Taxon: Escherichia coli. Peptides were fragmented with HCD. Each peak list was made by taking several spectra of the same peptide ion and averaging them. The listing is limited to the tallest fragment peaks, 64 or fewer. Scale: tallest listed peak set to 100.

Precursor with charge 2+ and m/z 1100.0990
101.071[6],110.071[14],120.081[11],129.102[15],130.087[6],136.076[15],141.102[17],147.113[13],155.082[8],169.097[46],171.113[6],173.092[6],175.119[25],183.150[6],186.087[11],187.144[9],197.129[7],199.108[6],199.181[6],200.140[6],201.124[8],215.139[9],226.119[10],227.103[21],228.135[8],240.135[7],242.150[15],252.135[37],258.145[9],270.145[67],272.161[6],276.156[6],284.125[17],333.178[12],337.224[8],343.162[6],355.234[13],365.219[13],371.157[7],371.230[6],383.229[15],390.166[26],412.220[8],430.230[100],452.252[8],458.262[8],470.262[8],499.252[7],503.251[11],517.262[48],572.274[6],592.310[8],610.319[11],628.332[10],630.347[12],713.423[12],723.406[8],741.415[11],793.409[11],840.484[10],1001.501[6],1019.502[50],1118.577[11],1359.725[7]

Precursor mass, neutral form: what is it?
2198.183 Da, which is the difference m/z − 1.00728 multiplied by 2.

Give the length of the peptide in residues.
21 residues long.

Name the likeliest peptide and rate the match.
* PATLSTGLVIQVPEYLSPGEK (firm, 99%)

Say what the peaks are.
101.071 [imm. Q]; 129.102 [y1-18]; 130.087 [y1-17]; 136.076 [imm. Y]; 141.102 [a2]; 147.113 [y1]; 155.082 [internal PG]; 169.097 [b2]; 171.113 [internal GL]; 173.092 [internal AT]; 187.144 [internal TL-28]; 197.129 [internal VP]; 199.108 [internal PE-28]; 200.140 [internal QV-28]; 201.124 [internal LS]; 215.139 [internal TL]; 227.103 [internal PE]; 228.135 [internal QV]; 242.150 [a3]; 252.135 [b3-18]; 258.145 [y2-18]; 270.145 [b3]; 272.161 [internal TGL]; 276.156 [y2]; 284.125 [internal PGE]; 333.178 [y3]; 355.234 [a4]; 365.219 [b4-18]; 371.157 [internal SPGE]; 371.230 [internal TGLV]; 383.229 [b4]; 390.166 [internal PEY]; 412.220 [y4-18]; 430.230 [y4]; 452.252 [b5-18]; 470.262 [b5]; 499.252 [y5-18]; 503.251 [internal PEYL]; 517.262 [y5]; 610.319 [b7-18]; 628.332 [b7]; 630.347 [y6]; 713.423 [a8]; 723.406 [b8-18]; 741.415 [b8]; 793.409 [y7]; 840.484 [b9]; 1001.501 [y9-18]; 1019.502 [y9]; 1118.577 [y10]; 1359.725 [y12]

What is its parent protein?
Elongation factor P-like protein (yeiP, P0A6N8), residues 155 to 175.

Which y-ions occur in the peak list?
y1, y2, y3, y4, y5, y6, y7, y9, y10 and y12.

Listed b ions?
b2, b3, b4, b5, b7, b8 and b9.